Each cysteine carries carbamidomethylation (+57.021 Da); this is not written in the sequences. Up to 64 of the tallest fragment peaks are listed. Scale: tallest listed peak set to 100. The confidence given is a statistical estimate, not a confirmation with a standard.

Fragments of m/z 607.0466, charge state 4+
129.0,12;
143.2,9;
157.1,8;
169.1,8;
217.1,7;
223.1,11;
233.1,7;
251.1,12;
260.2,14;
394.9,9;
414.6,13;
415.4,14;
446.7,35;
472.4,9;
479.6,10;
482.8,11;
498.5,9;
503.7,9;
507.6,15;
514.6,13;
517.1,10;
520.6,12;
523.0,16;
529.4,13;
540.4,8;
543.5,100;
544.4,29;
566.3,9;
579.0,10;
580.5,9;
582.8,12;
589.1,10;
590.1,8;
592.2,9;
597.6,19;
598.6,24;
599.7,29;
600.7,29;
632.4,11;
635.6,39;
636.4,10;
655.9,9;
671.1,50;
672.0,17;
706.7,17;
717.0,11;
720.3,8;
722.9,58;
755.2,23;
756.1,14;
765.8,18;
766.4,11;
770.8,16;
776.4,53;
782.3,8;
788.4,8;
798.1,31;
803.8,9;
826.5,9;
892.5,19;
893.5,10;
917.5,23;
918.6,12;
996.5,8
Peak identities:
157.1,y1-H2O+
260.2,b2+
394.9,b7++
479.6,y9++
543.5,b10++ or y11++
579.0,b11++
635.6,y13++
671.1,y14++ or b13++
706.7,y15++
722.9,y22+++
755.2,y16++
776.4,y23+++
788.4,b7+
917.5,b8+
918.6,b8+ isotope
996.5,b9-H2O+
Sequences that fit:
  VCGERGEEPAAALGAEQRPGSAGR - almost certain
Elemental formula: C97H161N35O36S
Theoretical neutral mass: 2424.1564 Da
Error: +0.4 ppm
Matched intensity: 40%
Bond coverage: 7 of 23
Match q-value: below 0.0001
Protein match: Spindle assembly abnormal protein 6 N-terminal domain-containing protein (TGME49_306430, S8F1W0)
Position in protein: 194-217
Species: Toxoplasma gondii
Observed mass: 2424.157 Da
Residues whose order the peaks leave open: G3-E7, A12-A15, E16-R24

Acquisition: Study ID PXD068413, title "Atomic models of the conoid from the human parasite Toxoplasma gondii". The sample is from Toxoplasma gondii. The protease used was trypsin. Tandem mass spectra were obtained on Orbitrap Eclipse. Fragments were measured at unit resolution, so match them within 0.5 m/z.